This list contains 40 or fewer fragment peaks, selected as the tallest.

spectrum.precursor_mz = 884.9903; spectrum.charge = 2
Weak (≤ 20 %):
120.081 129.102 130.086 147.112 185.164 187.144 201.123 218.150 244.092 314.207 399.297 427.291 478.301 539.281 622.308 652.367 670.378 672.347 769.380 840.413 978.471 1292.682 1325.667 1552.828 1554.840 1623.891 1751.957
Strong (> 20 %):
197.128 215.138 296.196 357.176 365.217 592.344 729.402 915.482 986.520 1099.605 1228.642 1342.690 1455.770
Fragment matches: {"147.112": "y1", "218.150": "y2", "365.217": "y3", "478.301": "y4", "592.344": "y5", "729.402": "y6", "915.482": "y7", "986.520": "y8", "1099.605": "y9", "1228.642": "y10", "1342.690": "y11", "1455.770": "y12", "1554.840": "y13", "215.138": "b2", "314.207": "b3", "427.291": "b4", "670.378": "b6", "129.102": "y1-H2O", "130.086": "y1-NH3", "201.123": "y2-NH3", "1325.667": "y11-NH3", "197.128": "b2-H2O", "296.196": "b3-H2O", "652.367": "b6-H2O", "187.144": "a2", "399.297": "a4", "244.092": "internal-NE", "357.176": "internal-INE", "120.081": "imm F"}
Proposed sequence: LTVINELAWHNLFAK, 0.99
Mods: none
Calculated monoisotopic mass: 1767.9672 Da
Error: -0.6 ppm
Matched intensity: 87%
Cleavages seen: 13 of 14
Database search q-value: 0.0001

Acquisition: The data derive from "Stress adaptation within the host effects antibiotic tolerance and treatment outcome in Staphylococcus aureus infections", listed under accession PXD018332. Sample organism: Staphylococcus aureus. Recorded for this sample: extract: insoluble protein fraction, trypsin digest. enzyme=trypsin. The data come from Q Exactive.